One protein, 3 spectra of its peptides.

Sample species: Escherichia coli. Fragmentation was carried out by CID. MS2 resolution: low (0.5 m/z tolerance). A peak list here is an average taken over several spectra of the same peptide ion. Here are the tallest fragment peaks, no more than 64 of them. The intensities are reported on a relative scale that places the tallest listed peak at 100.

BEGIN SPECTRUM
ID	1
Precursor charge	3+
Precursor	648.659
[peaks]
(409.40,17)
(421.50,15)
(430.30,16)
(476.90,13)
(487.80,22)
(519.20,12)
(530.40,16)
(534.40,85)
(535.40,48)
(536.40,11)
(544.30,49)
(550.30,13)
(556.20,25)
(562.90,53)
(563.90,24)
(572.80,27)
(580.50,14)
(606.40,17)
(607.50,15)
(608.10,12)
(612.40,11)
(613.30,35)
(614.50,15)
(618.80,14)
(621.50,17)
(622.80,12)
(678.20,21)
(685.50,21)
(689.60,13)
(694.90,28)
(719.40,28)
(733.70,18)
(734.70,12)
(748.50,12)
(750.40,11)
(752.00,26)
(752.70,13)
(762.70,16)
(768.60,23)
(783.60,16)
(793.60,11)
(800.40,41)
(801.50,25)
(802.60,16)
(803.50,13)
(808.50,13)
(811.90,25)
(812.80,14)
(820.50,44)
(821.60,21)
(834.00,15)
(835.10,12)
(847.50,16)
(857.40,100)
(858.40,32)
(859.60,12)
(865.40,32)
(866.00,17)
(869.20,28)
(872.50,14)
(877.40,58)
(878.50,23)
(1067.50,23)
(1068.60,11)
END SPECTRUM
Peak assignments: y(6) 800.40; y(7) 857.40; y(9) 1067.50; y(9)^2 534.40; y(10)^2 562.90; y(11)^2 613.30; b(4) 519.20; b(5) 606.40; b(6) 719.40; b(7) 820.50; b(8) 877.40; b(9)^2 487.80; b(10)^2 544.30; b(11)^2 572.80; b(13)^2 694.90; b(14)^2 768.60; b(15)^2 811.90; y(6) 13C 801.50; b(7) 13C 821.60; y(7) 13C 858.40; b(8) 13C 878.50; y(9) 13C 1068.60
Likeliest peptide: RTNFSLTGPLGDEFSFR
Confidence: secure

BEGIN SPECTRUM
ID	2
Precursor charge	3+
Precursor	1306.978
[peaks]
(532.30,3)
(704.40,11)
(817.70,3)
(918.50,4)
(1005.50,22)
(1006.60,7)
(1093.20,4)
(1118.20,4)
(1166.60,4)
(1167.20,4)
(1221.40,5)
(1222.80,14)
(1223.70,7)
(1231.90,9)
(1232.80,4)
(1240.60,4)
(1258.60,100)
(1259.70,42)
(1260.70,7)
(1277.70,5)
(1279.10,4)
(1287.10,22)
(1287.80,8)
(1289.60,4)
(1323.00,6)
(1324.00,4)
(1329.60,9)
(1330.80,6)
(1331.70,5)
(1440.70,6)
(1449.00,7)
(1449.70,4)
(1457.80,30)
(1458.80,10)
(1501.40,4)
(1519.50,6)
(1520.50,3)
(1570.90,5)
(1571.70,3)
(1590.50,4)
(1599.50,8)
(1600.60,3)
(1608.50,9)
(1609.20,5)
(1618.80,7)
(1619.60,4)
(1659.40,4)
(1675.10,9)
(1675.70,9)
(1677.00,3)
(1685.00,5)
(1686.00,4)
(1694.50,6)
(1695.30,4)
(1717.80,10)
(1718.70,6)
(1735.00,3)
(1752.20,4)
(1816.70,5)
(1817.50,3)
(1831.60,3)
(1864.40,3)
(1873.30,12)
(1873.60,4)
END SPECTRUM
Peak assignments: y(4) 532.30; y(6) 704.40; y(8) 918.50; y(9) 1005.50; y(12) 1258.60; y(13) 1329.60; y(15) 1570.90; y(16) 1685.00; y(21)^2 1093.20; y(32)^2 1675.10; y(35)^2 1831.60; b(16) 1735.00; b(21)^2 1118.20; b(23)^2 1231.90; b(29)^2 1501.40; b(31)^2 1608.50; b(33)^2 1694.50; b(36)^2 1873.30; y(12)-18 1240.60; y(14)-17 1440.70; b(15)-17 1618.80; b(16)-17 1717.80; b(23)-18^2 1222.80; b(24)-17^2 or b(24)-18^2 1287.10; y(14) or b(28)^2 1457.80; y(9) 13C 1006.60; y(12) 13C 1259.70; y(16) 13C 1686.00; b(16)-17 13C 1718.70
Likeliest peptide: QEPTDTPVSHDDTIVVTAAEQNLQAPGVSTITADEIR
Confidence: secure

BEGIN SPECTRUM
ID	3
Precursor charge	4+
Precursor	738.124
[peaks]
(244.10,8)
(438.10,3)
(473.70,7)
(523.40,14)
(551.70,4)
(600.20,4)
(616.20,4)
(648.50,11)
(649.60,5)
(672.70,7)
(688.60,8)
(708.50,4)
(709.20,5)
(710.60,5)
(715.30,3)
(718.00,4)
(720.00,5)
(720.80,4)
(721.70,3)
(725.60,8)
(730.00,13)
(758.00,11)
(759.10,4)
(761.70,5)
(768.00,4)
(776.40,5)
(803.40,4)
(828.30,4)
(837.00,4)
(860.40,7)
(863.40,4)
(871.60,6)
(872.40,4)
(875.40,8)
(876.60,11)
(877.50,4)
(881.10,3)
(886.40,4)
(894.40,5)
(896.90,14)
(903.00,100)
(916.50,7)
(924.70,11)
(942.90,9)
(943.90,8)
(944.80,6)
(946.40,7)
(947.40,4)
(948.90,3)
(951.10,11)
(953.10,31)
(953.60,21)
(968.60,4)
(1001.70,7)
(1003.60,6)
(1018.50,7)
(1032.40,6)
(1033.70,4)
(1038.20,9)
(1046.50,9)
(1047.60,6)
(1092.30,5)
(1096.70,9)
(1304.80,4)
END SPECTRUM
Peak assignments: y(2) 244.10; y(7) 886.40; y(13)^2 768.00; y(14)^2 803.40; y(15)^2 860.40; y(16)^2 924.70; y(17)^2 953.10; y(19)^2 1038.20; b(7) 776.40; b(8) 875.40; b(9) 946.40; b(9)^2 473.70; b(10)^2 523.40; b(14)^2 708.50; b(15)^2 758.00; b(17)^2 837.00; b(18)^2 894.40; b(19)^2 951.10; b(21)^2 1096.70; b(25)^3 903.00; b(9) 13C 947.40
Likeliest peptide: NKIEAGYVAVGQNAVGTDLYQWDNVPK
Confidence: secure

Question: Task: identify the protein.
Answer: Ferrienterobactin receptor (fepA, P05825).

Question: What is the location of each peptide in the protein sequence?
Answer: QEPTDTPVSHDDTIVVTAAEQNLQAPGVSTITADEIR (23-59), RTNFSLTGPLGDEFSFR (196-212), NKIEAGYVAVGQNAVGTDLYQWDNVPK (556-582).

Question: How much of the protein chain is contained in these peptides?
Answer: Sequence coverage is 11% (81 of 746 residues).